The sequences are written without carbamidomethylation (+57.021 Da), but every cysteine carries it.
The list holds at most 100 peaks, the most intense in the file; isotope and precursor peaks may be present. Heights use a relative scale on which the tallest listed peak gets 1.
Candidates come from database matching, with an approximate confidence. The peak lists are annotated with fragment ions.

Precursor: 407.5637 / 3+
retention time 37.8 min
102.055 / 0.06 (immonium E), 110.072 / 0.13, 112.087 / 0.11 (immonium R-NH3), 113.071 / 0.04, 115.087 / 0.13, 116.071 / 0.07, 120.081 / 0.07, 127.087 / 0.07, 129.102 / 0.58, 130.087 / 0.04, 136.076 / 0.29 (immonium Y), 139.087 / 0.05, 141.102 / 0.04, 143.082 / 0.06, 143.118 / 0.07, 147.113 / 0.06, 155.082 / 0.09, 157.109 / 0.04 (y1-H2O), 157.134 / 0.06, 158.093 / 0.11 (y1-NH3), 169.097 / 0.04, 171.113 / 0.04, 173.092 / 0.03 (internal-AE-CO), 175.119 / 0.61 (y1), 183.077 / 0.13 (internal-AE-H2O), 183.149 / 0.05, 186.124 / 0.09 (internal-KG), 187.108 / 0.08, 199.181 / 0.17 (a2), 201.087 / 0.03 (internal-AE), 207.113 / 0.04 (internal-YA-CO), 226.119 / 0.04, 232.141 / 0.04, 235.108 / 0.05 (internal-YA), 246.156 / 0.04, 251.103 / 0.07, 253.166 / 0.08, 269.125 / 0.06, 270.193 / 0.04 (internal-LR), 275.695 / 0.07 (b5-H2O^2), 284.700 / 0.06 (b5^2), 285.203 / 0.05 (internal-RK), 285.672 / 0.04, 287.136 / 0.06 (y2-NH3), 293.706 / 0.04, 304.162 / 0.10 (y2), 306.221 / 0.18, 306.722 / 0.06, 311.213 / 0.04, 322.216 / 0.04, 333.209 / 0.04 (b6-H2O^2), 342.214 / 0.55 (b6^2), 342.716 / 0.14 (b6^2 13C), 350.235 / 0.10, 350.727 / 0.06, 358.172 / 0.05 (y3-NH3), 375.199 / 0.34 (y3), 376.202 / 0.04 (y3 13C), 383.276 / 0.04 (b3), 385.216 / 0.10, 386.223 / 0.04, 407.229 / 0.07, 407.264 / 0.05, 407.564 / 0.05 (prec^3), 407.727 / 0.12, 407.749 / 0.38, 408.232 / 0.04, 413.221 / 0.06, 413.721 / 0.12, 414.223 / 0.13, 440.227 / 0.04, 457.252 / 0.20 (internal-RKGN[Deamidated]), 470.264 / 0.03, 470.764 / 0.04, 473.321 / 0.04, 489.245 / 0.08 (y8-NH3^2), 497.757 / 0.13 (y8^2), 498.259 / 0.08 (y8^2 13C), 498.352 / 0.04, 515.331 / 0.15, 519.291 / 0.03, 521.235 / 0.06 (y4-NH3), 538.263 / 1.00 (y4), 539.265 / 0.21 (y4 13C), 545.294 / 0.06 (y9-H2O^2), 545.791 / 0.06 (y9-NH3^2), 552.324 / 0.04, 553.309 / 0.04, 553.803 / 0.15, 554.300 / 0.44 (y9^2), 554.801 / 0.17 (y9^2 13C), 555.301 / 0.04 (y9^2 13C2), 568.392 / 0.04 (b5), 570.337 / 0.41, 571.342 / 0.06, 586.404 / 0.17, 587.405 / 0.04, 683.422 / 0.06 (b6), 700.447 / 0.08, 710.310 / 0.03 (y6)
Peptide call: LLRKGN[Deamidated]YAER
Chance of being right: 0.99
Explained intensity: 54%
Precursor neutral mass: 1219.669 Da
Residues the ladder does not order: none

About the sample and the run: The sample was sourced from Homo sapiens. Experimental condition: method: Q Exactive, nanoUPLC C18, data-dependent MS/MS; material: archaeological dental calculus; extract: FASP tryptic peptides. Enzyme used for proteolysis: trypsin. The peptide ions were fragmented by HCD.